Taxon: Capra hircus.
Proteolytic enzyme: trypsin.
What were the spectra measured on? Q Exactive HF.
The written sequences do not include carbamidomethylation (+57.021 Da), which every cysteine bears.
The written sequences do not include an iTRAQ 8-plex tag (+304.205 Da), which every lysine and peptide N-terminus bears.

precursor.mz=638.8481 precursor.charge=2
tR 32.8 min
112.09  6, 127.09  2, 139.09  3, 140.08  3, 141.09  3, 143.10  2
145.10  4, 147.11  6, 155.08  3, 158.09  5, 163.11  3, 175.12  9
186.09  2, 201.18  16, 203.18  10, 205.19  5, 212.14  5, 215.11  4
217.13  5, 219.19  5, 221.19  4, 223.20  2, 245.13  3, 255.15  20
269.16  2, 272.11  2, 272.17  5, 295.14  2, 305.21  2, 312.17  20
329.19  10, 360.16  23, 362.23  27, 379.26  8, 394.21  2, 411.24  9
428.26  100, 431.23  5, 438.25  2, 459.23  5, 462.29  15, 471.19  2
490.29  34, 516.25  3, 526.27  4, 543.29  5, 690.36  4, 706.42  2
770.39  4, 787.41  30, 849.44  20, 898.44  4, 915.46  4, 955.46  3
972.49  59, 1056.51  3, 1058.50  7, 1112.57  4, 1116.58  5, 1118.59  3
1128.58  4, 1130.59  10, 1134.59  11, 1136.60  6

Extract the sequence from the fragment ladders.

Neutral mass 1275.682 Da (precursor m/z 638.8481, 2+).

Start at 19.018 (water plus a proton) and follow the y series from the C-terminus:
y1 175.12: +156.10 = R
y2 272.17: +97.05 = P
y3 329.19: +57.02 = G
y4 428.26: +99.07 = V
y5 543.29: +115.03 = D
y6 690.36: +147.07 = F
y7 787.41: +97.05 = P
y8 915.46: +128.05 = Q
Subtracting the last y ion from MH+: 361.23 = G with the terminal +304.21

For the b series, read from the N-terminus and start from a proton (1.007):
b1 362.23: +361.22 = G with the terminal +304.21
b2 490.29: +128.06 = Q
b 849.44: +359.15 = an open gap

The matching peptide is GQPFDVGPR; 1275.688 Da is its calculated mass.

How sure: 99%
Labelled peaks:
- imm(R-NH3), 112.09
- int(GP-CO), 127.09
- int(GP), 155.08
- y1-NH3, 158.09
- y1, 175.12
- int(PF-CO), 217.13
- int(PF), 245.13
- y2-NH3, 255.15
- y2, 272.17
- tag ion, 305.21
- y3-NH3, 312.17
- y3, 329.19
- int(PFD), 360.16
- b1, 362.23
- y7^2, 394.21
- y4-NH3, 411.24
- y4, 428.26
- int(PFDV), 459.23
- a2, 462.29
- b2, 490.29
- int(PFDVG), 516.25
- y5-NH3, 526.27
- y5, 543.29
- y6, 690.36
- y7-NH3, 770.39
- y7, 787.41
- b5, 849.44
- y8-NH3, 898.44
- y8, 915.46